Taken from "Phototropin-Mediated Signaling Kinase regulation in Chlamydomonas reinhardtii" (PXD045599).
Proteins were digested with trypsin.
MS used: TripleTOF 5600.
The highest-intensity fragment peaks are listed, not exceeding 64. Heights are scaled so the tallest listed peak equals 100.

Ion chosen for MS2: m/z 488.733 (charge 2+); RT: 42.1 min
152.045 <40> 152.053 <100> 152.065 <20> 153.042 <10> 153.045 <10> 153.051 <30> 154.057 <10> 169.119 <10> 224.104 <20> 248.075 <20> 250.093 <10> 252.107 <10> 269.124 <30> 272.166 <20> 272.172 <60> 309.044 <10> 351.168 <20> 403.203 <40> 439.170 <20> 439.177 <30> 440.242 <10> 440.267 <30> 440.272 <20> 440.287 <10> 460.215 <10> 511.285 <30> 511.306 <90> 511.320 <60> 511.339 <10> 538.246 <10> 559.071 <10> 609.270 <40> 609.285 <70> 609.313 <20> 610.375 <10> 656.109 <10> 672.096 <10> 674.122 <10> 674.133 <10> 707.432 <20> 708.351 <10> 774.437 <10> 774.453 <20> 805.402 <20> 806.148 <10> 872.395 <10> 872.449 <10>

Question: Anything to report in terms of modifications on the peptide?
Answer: Yes: phosphorylation on S7.

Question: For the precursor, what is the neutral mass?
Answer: The calculation (m/z − 1.00728) × 2 returns 975.451 Da.

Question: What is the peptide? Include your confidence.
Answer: NGPVAVS(+79.97)PR, 99%

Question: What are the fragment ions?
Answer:
* 269.124 = b3
* 272.172 = y2
* 351.168 = b4-NH3
* 403.203 = y7++
* 439.170 = y3
* 440.267 = y4-H3PO4
* 511.306 = y5-H3PO4
* 538.246 = y4
* 609.270 = y5
* 610.375 = y6-H3PO4
* 707.432 = y7-H3PO4
* 708.351 = y6
* 805.402 = y7

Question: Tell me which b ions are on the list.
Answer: b3.

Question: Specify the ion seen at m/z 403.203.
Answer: The ion at m/z 403.203 is y7++, corresponding to the last 7 residues (PVAVSPR), charge 2+.